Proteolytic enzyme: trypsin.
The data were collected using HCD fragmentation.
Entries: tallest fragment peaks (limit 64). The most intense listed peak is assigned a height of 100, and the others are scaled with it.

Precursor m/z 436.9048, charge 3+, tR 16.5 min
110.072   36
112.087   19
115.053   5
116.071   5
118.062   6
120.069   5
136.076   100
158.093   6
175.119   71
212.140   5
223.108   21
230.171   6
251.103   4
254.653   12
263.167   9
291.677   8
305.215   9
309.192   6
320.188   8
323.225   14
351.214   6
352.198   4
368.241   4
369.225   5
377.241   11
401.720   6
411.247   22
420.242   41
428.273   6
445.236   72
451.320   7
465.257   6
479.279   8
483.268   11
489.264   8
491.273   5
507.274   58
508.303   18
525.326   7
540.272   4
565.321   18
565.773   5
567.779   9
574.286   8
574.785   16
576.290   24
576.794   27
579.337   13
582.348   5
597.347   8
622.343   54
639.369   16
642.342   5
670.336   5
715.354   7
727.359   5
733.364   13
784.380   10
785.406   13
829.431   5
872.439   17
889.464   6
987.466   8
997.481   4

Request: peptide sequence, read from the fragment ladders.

The 3+ precursor at m/z 436.9048 corresponds to a neutral mass of 1307.693 Da.

Series: y; read from: C-terminus; start: water plus a proton (19.018):
y1 175.119: +156.101 = R
y3 428.273: +253.154 = a gap that may be P + R (this step gives no order)
y4 525.326: +97.053 = P
y5 582.348: +57.022 = G
y6 639.369: +57.021 = G
y8 889.464: +250.095 = a gap that may be S + Y (this step gives no order)
Gap between the last y ion and the whole peptide (MH+): 419.24 = D with the terminal +304.21

b ladder from the N-terminus, baseline proton = 1.007:
b1 420.242: +419.235 = D with the terminal +304.21
b2 507.274: +87.032 = S
b3 670.336: +163.062 = Y
b4 727.359: +57.023 = G
b5 784.380: +57.021 = G

Reading, N- to C-terminus: [+304.2071]-DSYGGP[253.154 Da]R (unresolved stretches are given as masses).

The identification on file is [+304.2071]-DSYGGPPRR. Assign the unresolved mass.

PR accounts for the 253.154 gap (calc. 253.154).
Its calculated mass is 1307.691 Da, and the precursor gives 1307.693.

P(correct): 99%
Assigned peaks:
R-NH3 immonium 112.09
Y immonium 136.08
y1-NH3+ 158.09
y1+ 175.12
int(SY-CO) 223.11
int(SY) 251.10
y4-NH3++ 254.65
y4++ 263.17
y5++ 291.68
intact tag 305.22
y6++ 320.19
int(PPR) 351.21
y7++ 401.72
y3-NH3+ 411.25
b1+ 420.24
y3+ 428.27
y8++ 445.24
a2+ 479.28
b2-H2O+ 489.26
b2+ 507.27
y4-NH3+ 508.30
y4+ 525.33
y5-NH3+ 565.32
y5+ 582.35
y6-NH3+ 622.34
y6+ 639.37
a3+ 642.34
b3+ 670.34
b4+ 727.36
b5+ 784.38
y7-NH3+ 785.41
y8-NH3+ 872.44
y8+ 889.46